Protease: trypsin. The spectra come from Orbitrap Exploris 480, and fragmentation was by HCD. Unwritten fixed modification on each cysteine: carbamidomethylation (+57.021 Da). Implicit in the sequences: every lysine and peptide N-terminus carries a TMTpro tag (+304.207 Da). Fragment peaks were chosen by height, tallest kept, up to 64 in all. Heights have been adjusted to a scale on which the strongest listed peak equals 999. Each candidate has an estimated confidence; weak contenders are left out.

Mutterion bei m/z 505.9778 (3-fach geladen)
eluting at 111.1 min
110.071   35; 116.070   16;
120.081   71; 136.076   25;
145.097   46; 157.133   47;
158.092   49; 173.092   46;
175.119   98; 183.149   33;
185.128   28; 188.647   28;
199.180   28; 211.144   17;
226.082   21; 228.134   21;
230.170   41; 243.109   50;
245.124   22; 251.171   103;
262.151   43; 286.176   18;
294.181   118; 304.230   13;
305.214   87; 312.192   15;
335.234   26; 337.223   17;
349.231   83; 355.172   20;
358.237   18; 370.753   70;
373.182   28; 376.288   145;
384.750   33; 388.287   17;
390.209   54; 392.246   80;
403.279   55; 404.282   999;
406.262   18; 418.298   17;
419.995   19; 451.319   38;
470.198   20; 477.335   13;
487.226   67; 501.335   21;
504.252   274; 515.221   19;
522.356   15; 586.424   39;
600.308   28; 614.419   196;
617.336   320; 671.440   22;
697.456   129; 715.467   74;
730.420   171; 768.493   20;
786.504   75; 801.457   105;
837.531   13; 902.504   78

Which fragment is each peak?
175.12 = y1 +R, 262.15 = y2 +S, 390.21 = y3 +Q, 504.25 = y4 +N, 617.34 = y5 +L, 730.42 = y6 +L, 801.46 = y7 +A, 902.50 = y8 +T, 404.28 = b1 +V, 501.34 = b2 +P, 614.42 = b3 +L, 715.47 = b4 +T, 786.50 = b5 +A, 158.09 = y1-NH3, 245.12 = y2-NH3, 373.18 = y3-NH3, 487.23 = y4-NH3, 600.31 = y5-NH3, 697.46 = b4-H2O, 768.49 = b5-H2O, 376.29 = a1, 586.42 = a3, 145.10 = internal TA-CO, 157.13 = internal AL-CO, 173.09 = internal TA, 183.15 = internal PL-CO, 185.13 = internal AL, 211.14 = internal PL, 228.13 = internal LN, 243.11 = internal NQ, 286.18 = internal LTA, 294.18 = internal PLT-H2O, 312.19 = internal PLT, 305.21 = whole tag

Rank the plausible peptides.
VPLTALLNQSR
Reliability: secure

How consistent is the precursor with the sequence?
Referenced to the computed m/z of 505.9774, the error is +0.7 ppm.

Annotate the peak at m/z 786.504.
m/z 786.504 is b5: the first 5 residues (VPLTA), charge 1+.

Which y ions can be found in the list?
y1, y2, y3, y4, y5, y6, y7 and y8.

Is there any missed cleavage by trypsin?
None were missed.